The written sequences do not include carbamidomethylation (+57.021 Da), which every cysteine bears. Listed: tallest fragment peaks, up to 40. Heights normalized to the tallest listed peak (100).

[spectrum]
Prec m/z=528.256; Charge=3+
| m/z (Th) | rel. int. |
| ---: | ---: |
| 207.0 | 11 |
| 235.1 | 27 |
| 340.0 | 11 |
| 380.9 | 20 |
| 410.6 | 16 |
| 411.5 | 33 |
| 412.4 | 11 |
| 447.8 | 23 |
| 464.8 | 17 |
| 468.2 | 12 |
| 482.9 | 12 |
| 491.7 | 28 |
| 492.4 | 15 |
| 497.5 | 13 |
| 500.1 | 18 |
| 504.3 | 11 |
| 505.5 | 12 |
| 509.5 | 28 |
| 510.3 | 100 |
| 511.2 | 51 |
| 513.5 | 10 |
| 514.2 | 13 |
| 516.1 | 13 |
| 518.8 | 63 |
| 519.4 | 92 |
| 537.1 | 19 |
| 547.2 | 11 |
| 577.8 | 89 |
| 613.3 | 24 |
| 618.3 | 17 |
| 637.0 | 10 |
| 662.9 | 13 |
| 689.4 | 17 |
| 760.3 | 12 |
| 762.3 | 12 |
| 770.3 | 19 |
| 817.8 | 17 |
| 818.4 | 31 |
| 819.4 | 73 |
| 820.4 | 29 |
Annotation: y5 at 547.2 | y6 at 618.3 | y7 at 689.4 | y8 at 760.3 | y8^2 at 380.9 | y10^2 at 464.8 | y12^2 at 577.8 | y13^2 at 613.3 | y14^2 at 662.9 | b9^2 at 447.8 | b11^2 at 518.8
Proposed sequence: EEVAPEPAAAAEAEAK
Confidence in the match: confident, 99%
Other possibilities: none in contention
Monoisotopic mass: 1581.7522 Da; Explained intensity: 29%; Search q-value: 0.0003; Protein match: Os09g0484200 protein (Os09g0484200, Q0J0T7); Taxon: Oryza sativa; Neutral mass: 1581.746 Da

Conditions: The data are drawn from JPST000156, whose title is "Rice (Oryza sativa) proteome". The sample was taken from Oryza sativa. Sample conditions: material: undifferentiated cultured cells; extract: tryptic digest; fraction: IEF fraction 1. The protein sample was treated with trypsin for digestion. Instrument used: LTQ Orbitrap. Expect fragment mass errors of up to 0.5 m/z.